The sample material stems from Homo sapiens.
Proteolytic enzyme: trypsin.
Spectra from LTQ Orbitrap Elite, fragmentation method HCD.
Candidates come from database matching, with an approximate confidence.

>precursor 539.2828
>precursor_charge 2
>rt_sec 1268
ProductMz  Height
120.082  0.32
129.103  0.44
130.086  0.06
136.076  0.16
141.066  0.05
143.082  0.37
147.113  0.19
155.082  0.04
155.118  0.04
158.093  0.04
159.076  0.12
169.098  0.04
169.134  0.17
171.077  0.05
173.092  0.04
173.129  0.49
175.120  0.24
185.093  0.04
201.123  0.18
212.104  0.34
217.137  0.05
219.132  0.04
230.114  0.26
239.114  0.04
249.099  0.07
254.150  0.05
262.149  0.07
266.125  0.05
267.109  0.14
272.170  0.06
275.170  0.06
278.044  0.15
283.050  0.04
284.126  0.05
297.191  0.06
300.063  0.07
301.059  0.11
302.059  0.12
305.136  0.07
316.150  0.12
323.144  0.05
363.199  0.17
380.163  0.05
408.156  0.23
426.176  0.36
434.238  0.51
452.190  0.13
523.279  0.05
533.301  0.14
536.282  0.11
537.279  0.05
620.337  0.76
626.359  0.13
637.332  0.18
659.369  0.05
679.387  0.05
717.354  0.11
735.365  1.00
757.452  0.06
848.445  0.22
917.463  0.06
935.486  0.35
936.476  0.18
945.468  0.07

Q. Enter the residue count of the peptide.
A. 11 residues.

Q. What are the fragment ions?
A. {"175.120": "y1", "262.149": "y2", "363.199": "y3", "434.238": "y4", "533.301": "y5", "620.337": "y6", "735.365": "y7", "848.445": "y8", "935.486": "y9", "143.082": "b2", "230.114": "b3", "158.093": "y1-NH3", "717.354": "y7-H2O", "917.463": "y9-H2O", "212.104": "b3-H2O", "141.066": "int. AS-H2O", "155.082": "int. AT-H2O", "159.076": "int. AS", "173.092": "int. AT", "173.129": "int. SL-CO", "201.123": "int. SL", "316.150": "int. SLD"}

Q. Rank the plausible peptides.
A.
* AASLDSVATSR (high)

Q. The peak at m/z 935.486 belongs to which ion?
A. m/z 935.486 is assigned as y9, that is, the last 9 residues (SLDSVATSR), charge 1+.

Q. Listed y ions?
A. y1, y2, y3, y4, y5, y6, y7, y8 and y9.

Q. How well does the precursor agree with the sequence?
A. The calculated m/z equals 539.2804; accordingly, the error equals +4.5 ppm.

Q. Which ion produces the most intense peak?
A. The ion y7 accounts for m/z 735.365: the last 7 residues (DSVATSR), charge 1+.